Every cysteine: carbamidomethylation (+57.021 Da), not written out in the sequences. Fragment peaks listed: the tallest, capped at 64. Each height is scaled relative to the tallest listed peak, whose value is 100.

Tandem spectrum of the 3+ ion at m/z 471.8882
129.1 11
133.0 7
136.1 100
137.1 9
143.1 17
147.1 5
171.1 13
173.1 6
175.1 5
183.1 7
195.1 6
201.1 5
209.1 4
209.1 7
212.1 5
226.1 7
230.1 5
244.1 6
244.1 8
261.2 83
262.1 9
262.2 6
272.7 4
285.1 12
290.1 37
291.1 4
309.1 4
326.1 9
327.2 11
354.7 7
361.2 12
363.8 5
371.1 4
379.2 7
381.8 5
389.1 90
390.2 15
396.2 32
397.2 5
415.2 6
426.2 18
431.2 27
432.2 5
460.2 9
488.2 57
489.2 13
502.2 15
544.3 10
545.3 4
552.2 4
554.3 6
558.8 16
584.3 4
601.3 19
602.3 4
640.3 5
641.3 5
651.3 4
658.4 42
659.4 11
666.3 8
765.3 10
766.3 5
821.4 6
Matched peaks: 136.1 -> immonium Y, 175.1 -> y(1), 212.1 -> b(2)-NH3, 326.1 -> b(3)-NH3, 396.2 -> y(6)^2+, 426.2 -> b(7)^2+, 544.3 -> y(9)-H3PO4^2+
Best hit: LN[Deamidated]NIS[Phospho]EVYQPR (70%) / LNNIS[Phospho]EVYQPR with an M+1 precursor (10%)
A deamidated peptide is hard to tell from a heavier isotope of the unmodified one.

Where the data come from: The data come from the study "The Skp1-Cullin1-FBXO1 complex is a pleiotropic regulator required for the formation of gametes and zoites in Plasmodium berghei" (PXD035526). organism=Plasmodium berghei anka. The study examines the role of the SKP1/Cullin1/FBXO1 E3 ubiquitin ligase complex across Plasmodium berghei development. These runs are anti-HA co-immunoprecipitations of HA-tagged complex components (for example RBX1, SKP1, FBXO1, FBXL2, CDPK1) from purified gametocytes or ookinetes, compared with untagged wild-type controls, to identify interacting proteins. Sample conditions: strain: ANKA; extract: anti-HA co-immunoprecipitation. Fragment masses are of low resolution, good to about 0.5 m/z.